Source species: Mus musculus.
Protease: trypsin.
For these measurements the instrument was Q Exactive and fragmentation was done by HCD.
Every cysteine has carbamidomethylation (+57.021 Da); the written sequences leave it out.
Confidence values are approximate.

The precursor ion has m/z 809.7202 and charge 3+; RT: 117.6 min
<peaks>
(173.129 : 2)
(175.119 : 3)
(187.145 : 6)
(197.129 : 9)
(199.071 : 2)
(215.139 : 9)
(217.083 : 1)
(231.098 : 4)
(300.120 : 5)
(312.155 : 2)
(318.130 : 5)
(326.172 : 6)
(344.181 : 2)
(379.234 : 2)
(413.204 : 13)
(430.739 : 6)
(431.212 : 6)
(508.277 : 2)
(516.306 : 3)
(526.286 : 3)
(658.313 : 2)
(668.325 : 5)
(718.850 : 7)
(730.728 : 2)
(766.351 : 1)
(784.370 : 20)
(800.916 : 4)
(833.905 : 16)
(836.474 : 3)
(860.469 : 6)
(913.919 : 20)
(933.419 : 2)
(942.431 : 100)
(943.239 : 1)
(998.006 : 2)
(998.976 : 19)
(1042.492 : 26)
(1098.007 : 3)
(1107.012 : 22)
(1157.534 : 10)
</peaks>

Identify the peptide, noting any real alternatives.
1) ITESIGCVMTGMTADSRSQVQR - secure

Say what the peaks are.
| m/z | ion |
|---|---|
| 175.119 | y1 |
| 860.469 | y7 |
| 430.739 | y7^2 |
| 668.325 | y12^2 |
| 718.850 | y13^2 |
| 784.370 | y14^2 |
| 833.905 | y15^2 |
| 913.919 | y16^2 |
| 942.431 | y17^2 |
| 998.976 | y18^2 |
| 1042.492 | y19^2 |
| 1107.012 | y20^2 |
| 1157.534 | y21^2 |
| 215.139 | b2 |
| 344.181 | b3 |
| 431.212 | b4 |
| 933.419 | y17-H2O^2 |
| 1098.007 | y20-H2O^2 |
| 197.129 | b2-H2O |
| 326.172 | b3-H2O |
| 413.204 | b4-H2O |
| 526.286 | b5-H2O |
| 187.145 | a2 |
| 199.071 | ES-H2O internal |
| 217.083 | ES internal |
| 231.098 | TE internal |
| 300.120 | TES-H2O internal |
| 318.130 | TES internal |